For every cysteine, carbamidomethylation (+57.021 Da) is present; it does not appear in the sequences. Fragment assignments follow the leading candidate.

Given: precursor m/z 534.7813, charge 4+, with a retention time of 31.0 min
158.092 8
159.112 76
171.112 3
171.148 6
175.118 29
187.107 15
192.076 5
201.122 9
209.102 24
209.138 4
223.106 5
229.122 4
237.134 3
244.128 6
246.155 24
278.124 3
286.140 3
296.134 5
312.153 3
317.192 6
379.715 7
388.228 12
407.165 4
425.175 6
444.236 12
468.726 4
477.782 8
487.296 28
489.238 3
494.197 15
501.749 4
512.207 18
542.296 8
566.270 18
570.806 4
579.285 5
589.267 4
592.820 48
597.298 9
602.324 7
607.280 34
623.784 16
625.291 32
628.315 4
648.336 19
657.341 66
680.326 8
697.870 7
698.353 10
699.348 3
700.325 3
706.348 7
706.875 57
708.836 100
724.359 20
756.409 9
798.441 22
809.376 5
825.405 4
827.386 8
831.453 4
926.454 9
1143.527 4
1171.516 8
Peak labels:
- 175.118: y1
- 246.155: y2
- 317.192: y3
- 388.228: y4
- 487.296: y5
- 602.324: y6
- 798.441: y8
- 542.296: y10++
- 592.820: y11++
- 657.341: y12++
- 706.875: y13++
- 756.409: y14++
- 209.102: b2
- 296.134: b3
- 425.175: b4
- 512.207: b5
- 625.291: b6
- 724.359: b7
- 825.405: b15++
- 158.092: y1-NH3
- 648.336: y12-H2O++
- 697.870: y13-H2O++
- 278.124: b3-H2O
- 407.165: b4-H2O
- 494.197: b5-H2O
- 607.280: b6-H2O
- 706.348: b7-H2O
- 597.298: a6
- 171.112: VA internal
- 201.122: SI internal
- 286.140: DVA internal
- 312.153: PVD internal
Putative peptide: AHSESIVVETERPVDVAAAR (confidence 99%)
PTMs: none; Elemental formula: C90H150N28O32; Monoisotopic mass: 2135.0971 Da; Protein: aspartate-semialdehyde dehydrogenase (PHATRDRAFT_10757, B7FUX7); Protein positions: 242-261; Order not shown by the fragments: A1-H2, E11-R12, P13-V14

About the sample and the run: The analysed material came from Phaeodactylum tricornutum. Recorded for this sample: material: cells. Protein cleavage by trypsin. Instrument of acquisition: Q Exactive Plus.